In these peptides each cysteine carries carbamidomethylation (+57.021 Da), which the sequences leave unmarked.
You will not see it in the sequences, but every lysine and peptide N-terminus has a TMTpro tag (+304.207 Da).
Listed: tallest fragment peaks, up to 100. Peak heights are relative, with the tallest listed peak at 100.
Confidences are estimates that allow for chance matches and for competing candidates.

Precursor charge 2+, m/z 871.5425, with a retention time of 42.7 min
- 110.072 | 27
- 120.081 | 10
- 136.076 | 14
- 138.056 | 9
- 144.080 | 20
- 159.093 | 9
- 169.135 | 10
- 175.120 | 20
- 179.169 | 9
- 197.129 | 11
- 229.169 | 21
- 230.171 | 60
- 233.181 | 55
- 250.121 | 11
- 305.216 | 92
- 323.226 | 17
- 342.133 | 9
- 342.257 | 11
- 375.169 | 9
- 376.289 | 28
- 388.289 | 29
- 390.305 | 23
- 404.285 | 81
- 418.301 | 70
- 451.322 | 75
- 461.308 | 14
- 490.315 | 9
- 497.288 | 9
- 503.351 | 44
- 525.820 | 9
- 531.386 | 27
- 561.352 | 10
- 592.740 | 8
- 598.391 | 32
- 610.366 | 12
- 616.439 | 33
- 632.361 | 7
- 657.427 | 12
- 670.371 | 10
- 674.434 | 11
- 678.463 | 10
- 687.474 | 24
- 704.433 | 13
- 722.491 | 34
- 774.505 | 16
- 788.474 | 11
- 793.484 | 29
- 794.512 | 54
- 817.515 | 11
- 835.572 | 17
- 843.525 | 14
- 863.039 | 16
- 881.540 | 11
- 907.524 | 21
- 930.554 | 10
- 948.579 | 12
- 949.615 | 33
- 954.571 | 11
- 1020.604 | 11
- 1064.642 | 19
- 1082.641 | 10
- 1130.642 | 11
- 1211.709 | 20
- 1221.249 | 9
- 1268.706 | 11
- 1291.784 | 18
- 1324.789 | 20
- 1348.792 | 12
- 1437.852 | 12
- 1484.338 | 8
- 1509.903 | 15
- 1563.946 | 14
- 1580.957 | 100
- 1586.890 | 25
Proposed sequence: VVLASSSPVFK - almost certain
Mods: only the fixed ones | Mass error: +4.0 ppm | Explained intensity: 34% | Backbone bonds with an ion: 9 of 10 | Measured neutral mass: 1741.070 Da | Order not shown by the fragments: P8-V9
Peak assignments:
mz,ion
305.216,cleaved tag
404.285,b1
451.322,y1
794.512,y4
503.351,b2
616.439,b3
598.391,y2
376.289,a1
687.474,b4
863.039,parent-17(2+)
774.505,b5
843.525,b6-18
948.579,b7
881.540,y5
120.081,Imm-F
930.554,b7-18

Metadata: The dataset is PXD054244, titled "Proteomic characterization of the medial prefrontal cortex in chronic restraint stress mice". Species of origin: Mus musculus. Conditions of this sample: material: medial prefrontal cortex. The digestion used trypsin. Analysis was carried out on Orbitrap Fusion Lumos.